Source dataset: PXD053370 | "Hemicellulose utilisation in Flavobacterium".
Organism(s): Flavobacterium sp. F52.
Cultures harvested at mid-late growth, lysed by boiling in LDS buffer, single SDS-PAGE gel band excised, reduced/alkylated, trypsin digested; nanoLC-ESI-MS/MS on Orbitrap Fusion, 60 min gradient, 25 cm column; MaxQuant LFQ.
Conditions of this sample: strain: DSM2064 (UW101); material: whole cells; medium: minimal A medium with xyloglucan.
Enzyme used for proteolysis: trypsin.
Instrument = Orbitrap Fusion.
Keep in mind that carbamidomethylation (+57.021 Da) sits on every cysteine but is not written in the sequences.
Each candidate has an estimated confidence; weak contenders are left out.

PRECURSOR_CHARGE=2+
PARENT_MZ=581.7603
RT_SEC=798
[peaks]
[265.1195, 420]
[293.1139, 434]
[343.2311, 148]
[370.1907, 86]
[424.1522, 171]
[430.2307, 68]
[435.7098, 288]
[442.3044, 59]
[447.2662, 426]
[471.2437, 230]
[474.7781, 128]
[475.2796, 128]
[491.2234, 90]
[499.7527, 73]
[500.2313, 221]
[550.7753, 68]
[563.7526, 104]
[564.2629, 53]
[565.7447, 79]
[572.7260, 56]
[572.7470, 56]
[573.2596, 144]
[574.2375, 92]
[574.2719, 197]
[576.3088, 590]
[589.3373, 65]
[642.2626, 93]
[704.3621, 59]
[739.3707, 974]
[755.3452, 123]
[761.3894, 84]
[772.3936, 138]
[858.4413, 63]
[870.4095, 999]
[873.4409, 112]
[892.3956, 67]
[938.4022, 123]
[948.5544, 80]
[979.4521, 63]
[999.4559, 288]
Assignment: YEMYEGSKR
Conf.: 99%
Molecular formula: C50H75N13O17S
Theoretical neutral mass: 1161.5125 Da
Matched intensity: 64%
Bond coverage: 5 of 8
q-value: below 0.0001
Labelled peaks: 265.12 [a2] | 293.11 [b2] | 370.19 [y6^2] | 424.15 [b3] | 435.71 [y7^2] | 447.27 [y4] | 491.22 [y8-H2O^2] | 500.23 [y8^2] | 576.31 [y5] | 739.37 [y6] | 870.41 [y7] | 999.46 [y8]